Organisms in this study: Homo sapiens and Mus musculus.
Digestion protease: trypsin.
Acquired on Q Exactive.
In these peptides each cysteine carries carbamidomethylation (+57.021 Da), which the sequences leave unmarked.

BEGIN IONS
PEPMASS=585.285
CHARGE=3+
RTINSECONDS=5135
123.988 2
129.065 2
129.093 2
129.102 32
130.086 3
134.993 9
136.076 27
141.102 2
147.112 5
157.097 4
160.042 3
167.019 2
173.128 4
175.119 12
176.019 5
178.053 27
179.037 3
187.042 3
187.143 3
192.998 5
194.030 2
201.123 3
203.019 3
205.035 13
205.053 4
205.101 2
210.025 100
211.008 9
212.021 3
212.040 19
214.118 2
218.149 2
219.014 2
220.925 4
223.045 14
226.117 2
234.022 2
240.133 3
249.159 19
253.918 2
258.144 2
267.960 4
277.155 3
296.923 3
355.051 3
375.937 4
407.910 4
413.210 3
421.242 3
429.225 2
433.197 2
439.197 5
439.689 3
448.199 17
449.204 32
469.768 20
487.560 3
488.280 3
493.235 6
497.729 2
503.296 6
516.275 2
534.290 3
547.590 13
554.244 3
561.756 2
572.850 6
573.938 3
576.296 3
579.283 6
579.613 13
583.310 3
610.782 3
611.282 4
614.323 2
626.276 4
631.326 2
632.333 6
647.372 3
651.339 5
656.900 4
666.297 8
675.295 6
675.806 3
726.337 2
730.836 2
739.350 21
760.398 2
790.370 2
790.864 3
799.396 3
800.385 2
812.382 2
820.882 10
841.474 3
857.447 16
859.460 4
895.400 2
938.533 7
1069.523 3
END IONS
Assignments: 175.119: y1 | 503.296: y4 | 632.333: y5 | 760.398: y6 | 857.447: y7 | 429.225: y7²⁺ | 554.244: y9²⁺ | 610.782: y10²⁺ | 675.295: y11²⁺ | 739.350: y12²⁺ | 493.235: y12³⁺ | 820.882: y13²⁺ | 547.590: y13³⁺ | 277.155: b2 | 534.290: b4 | 647.372: b5 | 449.204: b7²⁺ | 497.729: b8²⁺ | 561.756: b9²⁺ | 626.276: b10²⁺ | 726.337: b12²⁺ | 790.370: b13²⁺ | 614.323: y5-H2O | 666.297: y11-H2O²⁺ | 730.836: y12-NH3²⁺ | 812.382: y13-NH3²⁺ | 516.275: b4-H2O | 249.159: a2 | 579.283: prec-H2O³⁺ | 579.613: prec-NH3³⁺ | 136.076: immonium Y | 611.282: y10²⁺ isotope | 790.864: b13²⁺ isotope
Shortlist:
1. LYKELPDPQESIQR plus a calcium ion in place of two protons (+37.947 Da), site not determined, probability 90%
Measured neutral mass: 1752.833 Da